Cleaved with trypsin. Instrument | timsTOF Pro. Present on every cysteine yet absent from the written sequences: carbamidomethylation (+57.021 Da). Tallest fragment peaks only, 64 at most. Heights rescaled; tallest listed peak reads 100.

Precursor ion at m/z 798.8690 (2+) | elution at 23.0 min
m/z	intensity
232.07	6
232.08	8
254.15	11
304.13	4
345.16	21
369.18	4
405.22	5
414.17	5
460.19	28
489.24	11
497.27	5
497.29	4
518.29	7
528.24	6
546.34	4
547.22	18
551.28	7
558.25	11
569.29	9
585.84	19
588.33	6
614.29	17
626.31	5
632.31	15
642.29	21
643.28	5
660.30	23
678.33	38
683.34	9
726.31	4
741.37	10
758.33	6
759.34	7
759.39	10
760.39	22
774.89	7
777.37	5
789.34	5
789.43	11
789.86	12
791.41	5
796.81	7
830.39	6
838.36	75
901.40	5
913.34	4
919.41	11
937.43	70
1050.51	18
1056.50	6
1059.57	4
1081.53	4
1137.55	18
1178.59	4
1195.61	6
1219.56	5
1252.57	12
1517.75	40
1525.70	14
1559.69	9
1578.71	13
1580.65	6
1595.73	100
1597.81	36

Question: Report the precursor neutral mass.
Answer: It comes to 1595.723 Da, via (m/z − 1.00728) × 2.

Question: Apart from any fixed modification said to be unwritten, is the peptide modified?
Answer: No, none to report.

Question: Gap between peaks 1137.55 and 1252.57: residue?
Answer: Observed 115.02, residue mass 115.03, matched to aspartate (D).

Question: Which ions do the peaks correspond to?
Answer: 678.33 [y6] | 838.36 [y7] | 937.43 [y8] | 1050.51 [y9] | 1137.55 [y10] | 1252.57 [y11] | 683.34 [y12^2+] | 1525.70 [y13] | 232.07 [b2] | 345.16 [b3] | 460.19 [b4] | 547.22 [b5] | 660.30 [b6] | 919.41 [b8] | 642.29 [b6-H2O] | 741.37 [b7-H2O] | 901.40 [b8-H2O] | 632.31 [a6] | 789.86 [prec-H2O^2+]

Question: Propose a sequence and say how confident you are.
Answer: ACLDSIVCSEDSLK
Estimated probability: 99%

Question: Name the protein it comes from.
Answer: Methyltransferase, putative (PBANKA_1318900, A0A509ARQ1), residues 115 to 128.

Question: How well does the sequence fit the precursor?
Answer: The calculated m/z equals 798.8658; accordingly, the error equals +4.0 ppm.

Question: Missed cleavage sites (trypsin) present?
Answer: Count: 0.